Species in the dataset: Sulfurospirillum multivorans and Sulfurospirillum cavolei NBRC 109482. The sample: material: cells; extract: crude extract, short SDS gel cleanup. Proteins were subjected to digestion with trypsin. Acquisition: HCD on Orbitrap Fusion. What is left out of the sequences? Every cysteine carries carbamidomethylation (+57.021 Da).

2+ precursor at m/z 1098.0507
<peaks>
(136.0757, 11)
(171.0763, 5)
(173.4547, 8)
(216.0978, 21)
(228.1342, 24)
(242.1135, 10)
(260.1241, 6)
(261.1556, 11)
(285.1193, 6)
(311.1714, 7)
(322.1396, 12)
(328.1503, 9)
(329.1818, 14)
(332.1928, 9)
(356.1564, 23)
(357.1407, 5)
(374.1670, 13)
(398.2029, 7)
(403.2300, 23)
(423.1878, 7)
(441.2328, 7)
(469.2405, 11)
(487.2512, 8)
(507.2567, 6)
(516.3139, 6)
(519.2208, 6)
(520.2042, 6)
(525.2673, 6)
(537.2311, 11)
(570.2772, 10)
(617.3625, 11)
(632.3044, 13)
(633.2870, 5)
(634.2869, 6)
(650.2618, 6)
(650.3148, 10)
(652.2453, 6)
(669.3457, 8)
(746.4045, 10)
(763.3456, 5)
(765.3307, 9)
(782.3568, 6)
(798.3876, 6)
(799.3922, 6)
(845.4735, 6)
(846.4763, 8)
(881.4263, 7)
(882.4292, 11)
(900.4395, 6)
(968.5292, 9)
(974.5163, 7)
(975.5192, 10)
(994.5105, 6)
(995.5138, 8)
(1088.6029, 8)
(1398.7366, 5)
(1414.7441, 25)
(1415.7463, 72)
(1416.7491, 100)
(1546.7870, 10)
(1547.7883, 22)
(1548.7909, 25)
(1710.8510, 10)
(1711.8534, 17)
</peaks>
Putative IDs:
#1 INTSAYMPTEIEVETIAANK [high]
Elemental formula: C95H155N23O34S; Monoisotopic mass: 2194.0828 Da; Error: +1.9 ppm; Backbone bonds with an ion: 13 of 19; Taxon: Sulfurospirillum multivorans; Measured neutral mass: 2194.087 Da
Fragment matches: 261.1556 (y2), 332.1928 (y3), 403.2300 (y4), 516.3139 (y5), 617.3625 (y6), 746.4045 (y7), 845.4735 (y8), 974.5163 (y9), 1414.7441 (y13), 228.1342 (b2), 329.1818 (b3), 487.2512 (b5), 650.3148 (b6), 311.1714 (b3-H2O), 398.2029 (b4-H2O), 469.2405 (b5-H2O), 632.3044 (b6-H2O), 633.2870 (b6-NH3), 763.3456 (b7-H2O), 242.1135 (TSA-H2O internal), 260.1241 (TSA internal), 322.1396 (SAY internal), 328.1503 (PTE internal), 374.1670 (NTSA internal), 423.1878 (TSAY internal), 441.2328 (PTEI internal), 570.2772 (PTEIE internal), 669.3457 (PTEIEV internal), 136.0757 (immonium Y)